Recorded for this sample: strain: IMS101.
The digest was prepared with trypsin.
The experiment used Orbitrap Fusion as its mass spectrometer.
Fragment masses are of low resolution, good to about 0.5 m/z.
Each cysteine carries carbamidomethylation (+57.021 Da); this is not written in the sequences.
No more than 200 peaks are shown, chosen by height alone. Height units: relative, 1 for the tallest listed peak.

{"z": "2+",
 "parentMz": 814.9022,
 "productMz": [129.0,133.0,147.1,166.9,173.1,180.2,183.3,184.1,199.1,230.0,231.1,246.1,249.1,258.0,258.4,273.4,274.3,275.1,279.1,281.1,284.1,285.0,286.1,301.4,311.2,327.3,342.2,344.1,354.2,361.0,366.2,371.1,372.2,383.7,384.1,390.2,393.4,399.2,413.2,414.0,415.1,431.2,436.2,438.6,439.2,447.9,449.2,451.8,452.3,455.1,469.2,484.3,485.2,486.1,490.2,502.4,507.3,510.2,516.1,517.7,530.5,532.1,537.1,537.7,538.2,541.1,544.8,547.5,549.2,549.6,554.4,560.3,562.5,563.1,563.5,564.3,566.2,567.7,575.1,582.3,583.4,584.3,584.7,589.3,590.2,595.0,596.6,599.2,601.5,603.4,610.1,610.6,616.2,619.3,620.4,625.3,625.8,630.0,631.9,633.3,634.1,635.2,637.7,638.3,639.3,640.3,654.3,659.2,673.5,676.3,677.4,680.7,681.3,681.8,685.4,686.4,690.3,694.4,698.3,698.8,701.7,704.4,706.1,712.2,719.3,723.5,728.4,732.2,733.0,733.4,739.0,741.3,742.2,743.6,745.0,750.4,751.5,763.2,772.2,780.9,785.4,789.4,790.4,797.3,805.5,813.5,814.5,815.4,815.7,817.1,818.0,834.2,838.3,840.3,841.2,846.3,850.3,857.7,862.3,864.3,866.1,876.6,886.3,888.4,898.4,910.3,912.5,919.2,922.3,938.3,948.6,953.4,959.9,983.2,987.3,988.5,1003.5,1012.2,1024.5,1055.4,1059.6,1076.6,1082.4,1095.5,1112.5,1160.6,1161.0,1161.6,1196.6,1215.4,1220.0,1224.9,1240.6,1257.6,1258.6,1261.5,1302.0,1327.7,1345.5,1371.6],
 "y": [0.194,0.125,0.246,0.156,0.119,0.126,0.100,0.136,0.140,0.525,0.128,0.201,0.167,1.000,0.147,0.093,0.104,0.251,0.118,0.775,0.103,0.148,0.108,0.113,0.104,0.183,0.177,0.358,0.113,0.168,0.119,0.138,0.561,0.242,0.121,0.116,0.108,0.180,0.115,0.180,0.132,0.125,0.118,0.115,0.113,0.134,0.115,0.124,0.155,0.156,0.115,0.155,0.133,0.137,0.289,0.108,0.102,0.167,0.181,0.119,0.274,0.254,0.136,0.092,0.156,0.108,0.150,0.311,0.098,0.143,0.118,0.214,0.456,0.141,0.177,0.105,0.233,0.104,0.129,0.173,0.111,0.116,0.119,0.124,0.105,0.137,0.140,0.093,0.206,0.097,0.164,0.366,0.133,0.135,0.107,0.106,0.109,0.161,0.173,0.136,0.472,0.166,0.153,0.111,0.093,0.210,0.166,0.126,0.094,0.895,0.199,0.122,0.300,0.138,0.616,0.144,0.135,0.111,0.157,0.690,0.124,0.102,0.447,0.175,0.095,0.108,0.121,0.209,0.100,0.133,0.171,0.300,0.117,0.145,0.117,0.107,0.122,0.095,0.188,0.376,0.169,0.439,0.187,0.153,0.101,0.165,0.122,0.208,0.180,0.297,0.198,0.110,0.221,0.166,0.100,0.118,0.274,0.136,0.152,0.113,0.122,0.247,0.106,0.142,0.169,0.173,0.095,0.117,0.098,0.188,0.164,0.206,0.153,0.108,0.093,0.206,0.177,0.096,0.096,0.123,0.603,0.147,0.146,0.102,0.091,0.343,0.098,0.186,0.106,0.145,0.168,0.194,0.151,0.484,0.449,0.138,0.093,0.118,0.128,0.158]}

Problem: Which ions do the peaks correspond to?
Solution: [(147.1, "y1 +K"), (246.1, "y2 +V"), (490.2, "y4 +DE"), (589.3, "y5 +V"), (676.3, "y6 +S"), (789.4, "y7 +I"), (888.4, "y8 +V"), (1059.6, "y10 +GN"), (1160.6, "y11 +T"), (1257.6, "y12 +P"), (1371.6, "y13 +N"), (258.0, "b2 +PC"), (372.2, "b3 +N"), (469.2, "b4 +P"), (741.3, "b7 +TGN"), (840.3, "b8 +V"), (953.4, "b9 +I"), (230.0, "a2"), (344.1, "a3"), (677.4, "y6+i"), (742.2, "b7+i"), (790.4, "y7+i"), (841.2, "b8+i"), (1258.6, "y12+i")]

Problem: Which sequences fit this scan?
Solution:
1. PCNPTGNVISVDEVK (99%)

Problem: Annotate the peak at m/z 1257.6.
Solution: m/z 1257.6 is assigned as y12, that is, the last 12 residues (PTGNVISVDEVK), charge 1+.

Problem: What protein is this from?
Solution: Aminotransferase (Tery_3688, Q10YC5), residues 195 to 209.

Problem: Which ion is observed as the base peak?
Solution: Assignment for m/z 258.0: b2, i.e. the first 2 residues (PC), charge 1+.

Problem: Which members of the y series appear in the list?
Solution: y1, y2, y4, y5, y6, y7, y8, y10, y11, y12 and y13.